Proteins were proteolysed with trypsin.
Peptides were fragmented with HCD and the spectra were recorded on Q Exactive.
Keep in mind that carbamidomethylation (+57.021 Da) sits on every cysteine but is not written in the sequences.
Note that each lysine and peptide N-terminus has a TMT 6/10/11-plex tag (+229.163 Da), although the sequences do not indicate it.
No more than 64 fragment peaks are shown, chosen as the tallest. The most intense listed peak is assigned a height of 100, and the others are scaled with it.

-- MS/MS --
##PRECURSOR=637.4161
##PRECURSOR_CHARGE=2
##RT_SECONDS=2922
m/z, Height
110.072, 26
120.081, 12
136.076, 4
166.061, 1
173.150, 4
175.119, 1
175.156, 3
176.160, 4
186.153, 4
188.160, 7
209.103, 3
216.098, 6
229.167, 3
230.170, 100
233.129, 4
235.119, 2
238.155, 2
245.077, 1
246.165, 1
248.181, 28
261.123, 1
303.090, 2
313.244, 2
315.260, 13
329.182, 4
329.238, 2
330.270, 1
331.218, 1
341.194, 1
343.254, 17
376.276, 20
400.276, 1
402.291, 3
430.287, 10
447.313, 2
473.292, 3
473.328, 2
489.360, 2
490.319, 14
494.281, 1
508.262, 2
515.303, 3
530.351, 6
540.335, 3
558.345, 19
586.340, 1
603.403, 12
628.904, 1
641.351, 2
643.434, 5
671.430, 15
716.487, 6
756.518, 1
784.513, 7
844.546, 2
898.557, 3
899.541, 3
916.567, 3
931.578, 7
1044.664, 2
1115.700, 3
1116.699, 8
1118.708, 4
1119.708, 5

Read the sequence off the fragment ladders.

At charge 2+, a precursor m/z of 637.4161 gives a neutral mass of 1272.818 Da.

y ions: C-terminus first, starting mass water plus a proton (19.018):
y1 376.276: +357.258 = K(+229.16)
y2 490.319: +114.043 = N
y3 603.403: +113.084 = L/I
y4 716.487: +113.084 = L/I
y5 844.546: +128.059 = Q
y6 931.578: +87.032 = S
Last y ion to MH+: 342.25 = L/I with the terminal +229.16

b series read N-terminus first; origin at a proton (1.007):
b1 343.254: +342.247 = L/I with the terminal +229.16
b2 430.287: +87.033 = S
b3 558.345: +128.058 = Q
b4 671.430: +113.085 = L/I
b5 784.513: +113.083 = L/I
b6 898.557: +114.044 = N
Step from the final b ion to the whole peptide (MH+ - H2O): 357.26 = K(+229.16)

Calculated mass 1272.817 Da; matched peptide LSQLLNK. The ladders do not distinguish L from I.

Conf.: very high, 98%
Peak identities:
230.170,cleaved tag
315.260,a(1)+
329.182,internal SQL
343.254,b(1)+
376.276,y(1)+
402.291,a(2)+
430.287,b(2)+
473.292,y(2)-NH3+
490.319,y(2)+
530.351,a(3)+
540.335,b(3)-H2O+
558.345,b(3)+
603.403,y(3)+
628.904,precursor-NH3++
643.434,a(4)+
671.430,b(4)+
716.487,y(4)+
756.518,a(5)+
784.513,b(5)+
844.546,y(5)+
898.557,b(6)+
931.578,y(6)+